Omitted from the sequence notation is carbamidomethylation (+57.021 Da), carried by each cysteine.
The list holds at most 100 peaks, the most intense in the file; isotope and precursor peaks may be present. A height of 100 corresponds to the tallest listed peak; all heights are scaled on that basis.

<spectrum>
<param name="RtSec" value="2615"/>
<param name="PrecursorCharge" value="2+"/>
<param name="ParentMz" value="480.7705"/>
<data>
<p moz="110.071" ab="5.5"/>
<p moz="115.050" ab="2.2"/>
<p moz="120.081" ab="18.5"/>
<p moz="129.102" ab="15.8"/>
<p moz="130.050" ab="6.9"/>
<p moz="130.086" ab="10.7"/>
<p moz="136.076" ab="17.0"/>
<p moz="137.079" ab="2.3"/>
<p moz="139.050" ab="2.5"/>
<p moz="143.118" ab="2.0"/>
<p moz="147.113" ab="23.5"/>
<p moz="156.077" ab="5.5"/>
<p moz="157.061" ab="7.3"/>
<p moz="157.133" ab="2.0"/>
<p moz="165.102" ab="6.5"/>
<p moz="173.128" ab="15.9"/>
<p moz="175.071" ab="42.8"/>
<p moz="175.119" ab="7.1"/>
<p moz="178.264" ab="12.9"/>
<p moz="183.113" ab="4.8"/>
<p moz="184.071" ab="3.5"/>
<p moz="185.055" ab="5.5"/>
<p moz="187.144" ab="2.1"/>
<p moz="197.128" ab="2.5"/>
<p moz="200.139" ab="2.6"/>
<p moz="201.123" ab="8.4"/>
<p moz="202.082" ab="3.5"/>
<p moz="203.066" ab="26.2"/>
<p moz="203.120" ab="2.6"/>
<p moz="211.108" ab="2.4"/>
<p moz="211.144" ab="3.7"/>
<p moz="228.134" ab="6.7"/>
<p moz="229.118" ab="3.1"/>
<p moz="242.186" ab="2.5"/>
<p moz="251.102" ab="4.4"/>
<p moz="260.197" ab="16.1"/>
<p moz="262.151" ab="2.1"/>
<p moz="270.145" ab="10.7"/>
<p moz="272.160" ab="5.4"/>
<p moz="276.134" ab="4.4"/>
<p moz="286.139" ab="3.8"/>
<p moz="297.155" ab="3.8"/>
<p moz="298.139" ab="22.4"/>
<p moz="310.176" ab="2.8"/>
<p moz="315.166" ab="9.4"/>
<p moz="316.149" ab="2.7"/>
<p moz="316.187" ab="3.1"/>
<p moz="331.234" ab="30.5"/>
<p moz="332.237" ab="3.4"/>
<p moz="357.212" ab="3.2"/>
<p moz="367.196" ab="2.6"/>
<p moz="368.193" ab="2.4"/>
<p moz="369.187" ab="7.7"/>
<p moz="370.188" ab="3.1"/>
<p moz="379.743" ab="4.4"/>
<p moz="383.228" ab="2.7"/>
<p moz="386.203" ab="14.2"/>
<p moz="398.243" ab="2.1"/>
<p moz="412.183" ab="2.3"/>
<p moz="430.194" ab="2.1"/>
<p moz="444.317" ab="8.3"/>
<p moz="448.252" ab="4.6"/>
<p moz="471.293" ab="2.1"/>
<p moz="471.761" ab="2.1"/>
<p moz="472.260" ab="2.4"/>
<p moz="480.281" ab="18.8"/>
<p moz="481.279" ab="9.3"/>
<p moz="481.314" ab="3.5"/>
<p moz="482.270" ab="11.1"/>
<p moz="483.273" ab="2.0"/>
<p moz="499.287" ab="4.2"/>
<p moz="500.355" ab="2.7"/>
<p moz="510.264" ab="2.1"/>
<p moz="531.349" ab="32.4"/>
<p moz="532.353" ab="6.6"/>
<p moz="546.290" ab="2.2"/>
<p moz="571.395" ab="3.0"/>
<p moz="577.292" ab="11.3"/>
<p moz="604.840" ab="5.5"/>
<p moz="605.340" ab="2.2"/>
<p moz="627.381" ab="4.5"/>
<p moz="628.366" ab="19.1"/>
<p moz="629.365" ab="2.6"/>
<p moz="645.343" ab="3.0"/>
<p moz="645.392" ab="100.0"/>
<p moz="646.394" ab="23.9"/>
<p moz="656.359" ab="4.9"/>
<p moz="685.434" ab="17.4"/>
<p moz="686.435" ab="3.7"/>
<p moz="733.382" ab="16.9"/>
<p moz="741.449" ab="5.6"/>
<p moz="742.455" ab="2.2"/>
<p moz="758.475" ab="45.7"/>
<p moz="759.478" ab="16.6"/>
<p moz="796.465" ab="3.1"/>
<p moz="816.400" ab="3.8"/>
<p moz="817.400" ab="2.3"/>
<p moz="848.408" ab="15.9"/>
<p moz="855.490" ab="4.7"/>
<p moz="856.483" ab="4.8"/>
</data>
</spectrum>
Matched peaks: 147.11 -> y1 +K | 260.20 -> y2 +L | 331.23 -> y3 +A | 444.32 -> y4 +I | 531.35 -> y5 +S | 645.39 -> y6 +N | 758.48 -> y7 +L | 379.74 -> y7^2+ | 203.07 -> b2 +DS | 316.15 -> b3 +L | 430.19 -> b4 +N | 129.10 -> y1-18 | 130.09 -> y1-17 | 242.19 -> y2-18 | 627.38 -> y6-18 | 628.37 -> y6-17 | 741.45 -> y7-17 | 185.06 -> b2-18 | 298.14 -> b3-18 | 412.18 -> b4-18 | 175.07 -> a2 | 471.76 -> p-18^2+ | 472.26 -> p-17^2+ | 173.13 -> internal SL-28 | 183.11 -> internal SL-18 | 184.07 -> internal NS-18 | 200.14 -> internal LN-28 | 201.12 -> internal SL | 202.08 -> internal NS | 228.13 -> internal LN | 272.16 -> internal SIA | 297.16 -> internal SLN-18 | 315.17 -> internal SLN | 386.20 -> internal NSIA | 332.24 -> y3 isotope | 532.35 -> y5 isotope | 629.37 -> y6-17 isotope | 646.39 -> y6 isotope | 742.46 -> y7-17 isotope | 759.48 -> y7 isotope
Leading candidate: DSLNSIALK
Reliability: very high
Chemical formula: C41H73N11O15; Cleavages seen: 7 of 8; Measured neutral mass: 959.526 Da; Order not fixed by the main ion series: D1-S2
Probable second peptide in the scan: RPDLYGNLGHPLS [z=3] - 316.19 -> y3 | 369.19 -> b3 | 482.27 -> b4 | 510.26 -> y5 | 816.40 -> b7

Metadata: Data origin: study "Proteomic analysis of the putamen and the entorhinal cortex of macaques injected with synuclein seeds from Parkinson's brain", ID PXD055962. Experimental condition: organism: Papio (baboon). The digesting enzyme was trypsin. Instrument and fragmentation method: Orbitrap Fusion Lumos, HCD.